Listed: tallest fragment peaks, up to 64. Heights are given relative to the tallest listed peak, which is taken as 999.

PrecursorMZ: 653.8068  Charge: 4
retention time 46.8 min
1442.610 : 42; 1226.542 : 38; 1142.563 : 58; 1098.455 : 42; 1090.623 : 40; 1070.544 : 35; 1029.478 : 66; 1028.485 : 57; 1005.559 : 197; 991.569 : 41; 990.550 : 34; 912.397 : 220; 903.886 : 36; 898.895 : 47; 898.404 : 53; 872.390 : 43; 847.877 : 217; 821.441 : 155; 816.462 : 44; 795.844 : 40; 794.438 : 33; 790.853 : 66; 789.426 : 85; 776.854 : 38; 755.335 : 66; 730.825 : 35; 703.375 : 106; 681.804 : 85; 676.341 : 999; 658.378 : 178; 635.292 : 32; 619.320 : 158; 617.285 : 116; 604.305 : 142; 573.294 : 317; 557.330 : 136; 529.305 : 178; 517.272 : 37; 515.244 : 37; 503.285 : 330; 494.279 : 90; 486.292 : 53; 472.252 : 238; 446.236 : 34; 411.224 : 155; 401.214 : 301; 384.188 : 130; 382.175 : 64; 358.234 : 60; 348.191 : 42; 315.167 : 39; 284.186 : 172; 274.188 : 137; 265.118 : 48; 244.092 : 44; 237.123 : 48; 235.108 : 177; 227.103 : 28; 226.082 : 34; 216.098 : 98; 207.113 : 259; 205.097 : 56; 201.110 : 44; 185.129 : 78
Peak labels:
401.21 → y3
201.11 → y3++
472.25 → y4
619.32 → y5
676.34 → y6
789.43 → y7
235.11 → b2
382.18 → b3
681.80 → b11++
755.34 → b12++
790.85 → b13++
847.88 → b14++
912.40 → b15++
384.19 → y3-NH3
903.89 → b15-NH3++
207.11 → a2
205.10 → internal GF
216.10 → internal NE-CO
226.08 → internal NE-H2O
227.10 → internal PE
244.09 → internal NE
Hits:
* SFFSEKDRYSDFANEIGFAPER (near certain)
Elemental formula: C118H166N30O38
Precursor mass error: +0.1 ppm
Intensity explained: 48%
Backbone bonds with an ion: 11 of 21
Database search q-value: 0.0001
Protein: Type IV major pilin protein PilA (pilA, Q59589)
Taxon: Myxococcus xanthus
Measured neutral mass: 2611.198 Da

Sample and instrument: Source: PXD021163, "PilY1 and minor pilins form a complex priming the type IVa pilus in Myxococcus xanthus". Source species: Myxococcus xanthus DK 1622. Recorded for this sample: strain: DK1622 derivative. The peptides come from proteins digested with trypsin. MS instrument: Q Exactive.